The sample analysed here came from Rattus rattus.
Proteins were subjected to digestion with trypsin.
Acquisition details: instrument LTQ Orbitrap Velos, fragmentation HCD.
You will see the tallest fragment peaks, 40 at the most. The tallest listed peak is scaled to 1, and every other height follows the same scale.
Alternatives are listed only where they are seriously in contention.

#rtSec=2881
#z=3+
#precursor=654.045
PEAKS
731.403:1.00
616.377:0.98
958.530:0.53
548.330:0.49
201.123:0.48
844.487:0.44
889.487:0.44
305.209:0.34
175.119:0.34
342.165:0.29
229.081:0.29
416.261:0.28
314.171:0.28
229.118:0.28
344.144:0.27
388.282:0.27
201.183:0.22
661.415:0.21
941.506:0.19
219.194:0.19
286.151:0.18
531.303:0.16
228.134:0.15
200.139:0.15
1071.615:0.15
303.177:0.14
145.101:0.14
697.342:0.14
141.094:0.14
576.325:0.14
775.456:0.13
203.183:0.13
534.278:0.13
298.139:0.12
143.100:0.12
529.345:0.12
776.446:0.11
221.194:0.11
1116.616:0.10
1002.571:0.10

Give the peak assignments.
y1 +R = 175.119, y2 +Q = 303.177, y3 +I = 416.261, y4 +I = 529.345, y5 +S = 616.377, y6 +D = 731.403, y7 +I = 844.487, y8 +N = 958.530, y9 +L = 1071.615, b2 +(+42.01)-AD = 229.081, b3 +I = 342.165, b5 +DK(+304.21) = 889.487, b6 +L = 1002.571, b7 +N = 1116.616, y2-NH3 = 286.151, y8-NH3 = 941.506, a3 = 314.171, internal-LN-CO = 200.139, internal-SI = 201.123, internal-LN = 228.134, internal-DI = 229.118, internal-DID = 344.144, internal-DK(+304.21) = 548.330, internal-IDK(+304.21) = 661.415, internal-DK(+304.21)LN = 775.456, internal-DIDK(+304.21) = 776.446, cleaved tag = 305.209

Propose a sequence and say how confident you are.
(+42.01)-ADIDK(+304.21)LNIDSIIQR
Confidence in the match: good, 90%
Competing matches: none close